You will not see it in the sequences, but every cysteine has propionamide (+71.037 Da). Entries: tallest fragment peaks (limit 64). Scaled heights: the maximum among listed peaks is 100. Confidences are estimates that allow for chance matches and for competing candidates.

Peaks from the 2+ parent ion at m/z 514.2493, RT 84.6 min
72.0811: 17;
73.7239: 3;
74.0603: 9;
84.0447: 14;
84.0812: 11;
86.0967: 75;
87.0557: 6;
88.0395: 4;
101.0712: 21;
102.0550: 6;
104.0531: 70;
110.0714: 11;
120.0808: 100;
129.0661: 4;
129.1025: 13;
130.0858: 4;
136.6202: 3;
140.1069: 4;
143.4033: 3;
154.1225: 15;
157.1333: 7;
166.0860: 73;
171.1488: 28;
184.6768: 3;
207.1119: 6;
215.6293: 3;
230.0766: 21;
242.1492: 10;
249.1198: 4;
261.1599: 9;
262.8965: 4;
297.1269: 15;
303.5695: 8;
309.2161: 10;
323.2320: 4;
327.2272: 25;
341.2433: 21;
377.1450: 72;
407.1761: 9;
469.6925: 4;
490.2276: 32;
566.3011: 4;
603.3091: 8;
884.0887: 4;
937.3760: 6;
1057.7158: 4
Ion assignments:
- y1 +F, 166.0860
- y2 +M, 297.1269
- b2 +ND, 230.0766
- b3 +F, 377.1450
- b4 +L, 490.2276
- b5 +I, 603.3091
- y3-H2O, 407.1761
- a1, 87.0557
- int IQ, 242.1492
- int FL, 261.1599
- Imm-Q-NH3, 84.0447
- Imm-L/I, 86.0967
- Imm-D, 88.0395
- Imm-Q, 101.0712
- Imm-M, 104.0531
- Imm-F, 120.0808
ID: NDFLIQMF (prob. 99%)
Mods: none; Molecular formula: C48H70N10O13S; Precursor error: -0.4 ppm; Matched intensity: 68%; Protein match: Aspartoacylase (ASPA, P46446); Location: 133-140; Precursor neutral mass: 1026.484 Da

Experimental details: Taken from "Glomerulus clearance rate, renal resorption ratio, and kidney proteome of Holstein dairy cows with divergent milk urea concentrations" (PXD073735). In terms of species, the sample is from Bos taurus. The proteins underwent trypsin digestion. Instrument = Q Exactive HF.